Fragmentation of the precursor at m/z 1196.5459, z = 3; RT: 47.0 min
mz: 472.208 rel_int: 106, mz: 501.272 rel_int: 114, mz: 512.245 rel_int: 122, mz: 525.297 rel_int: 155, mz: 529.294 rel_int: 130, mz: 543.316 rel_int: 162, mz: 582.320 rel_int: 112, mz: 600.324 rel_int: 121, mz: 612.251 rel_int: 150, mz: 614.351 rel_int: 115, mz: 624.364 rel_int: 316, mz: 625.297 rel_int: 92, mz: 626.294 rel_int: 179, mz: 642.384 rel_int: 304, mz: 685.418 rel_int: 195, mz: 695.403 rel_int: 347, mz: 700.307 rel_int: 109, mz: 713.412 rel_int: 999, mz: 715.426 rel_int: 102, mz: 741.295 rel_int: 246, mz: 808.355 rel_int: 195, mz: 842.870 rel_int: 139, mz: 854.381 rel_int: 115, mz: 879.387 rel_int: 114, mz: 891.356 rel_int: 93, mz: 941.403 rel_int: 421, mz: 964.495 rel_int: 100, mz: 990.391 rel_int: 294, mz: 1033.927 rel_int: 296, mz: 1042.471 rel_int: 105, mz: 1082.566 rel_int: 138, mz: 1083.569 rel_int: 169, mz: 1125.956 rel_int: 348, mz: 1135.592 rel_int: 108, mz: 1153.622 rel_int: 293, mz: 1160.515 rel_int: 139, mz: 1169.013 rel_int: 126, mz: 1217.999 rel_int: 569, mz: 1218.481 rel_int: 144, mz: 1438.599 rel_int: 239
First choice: IVVGSSVAPGNTAPSPSSPTS[Phospho]PTSDATTSLEMNNPH
ID confidence: uncertain, 40%
Other possibilities: IVVGSSVAPGNTAPSPSSPTSPTS[Phospho]DATTSLEMNNPH, outside chance, 25%; IVVGSSVAPGNTAPSPSSPTSPT[Phospho]SDATTSLEMNNPH, outside chance, 10%; IVVGSSVAPGNTAPSPSSPTSPTSDAT[Phospho]TSLEMNNPH, outside chance, 5%
Positional isomers that this scan does not fully resolve.
Assignments for the leading candidate: 525.297 b6-H2O, 543.316 b6, 612.251 y5, 624.364 b7-H2O, 642.384 b7, 685.418 a8, 695.403 b8-H2O, 700.307 y13-NH3++, 713.412 b8, 741.295 y6, 854.381 y7, 891.356 y16++, 941.403 y8, 964.495 b11-NH3, 990.391 y18++, 1033.927 y19++, 1042.471 y9, 1082.566 b12, 1083.569 b12 iso1, 1125.956 y21++, 1135.592 b13-H2O, 1153.622 b13, 1169.013 y23-H3PO4++, 1217.999 y23++

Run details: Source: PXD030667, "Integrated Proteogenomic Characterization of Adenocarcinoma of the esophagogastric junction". The sample was taken from Homo sapiens. Digested with trypsin. Source instrument: autoflex.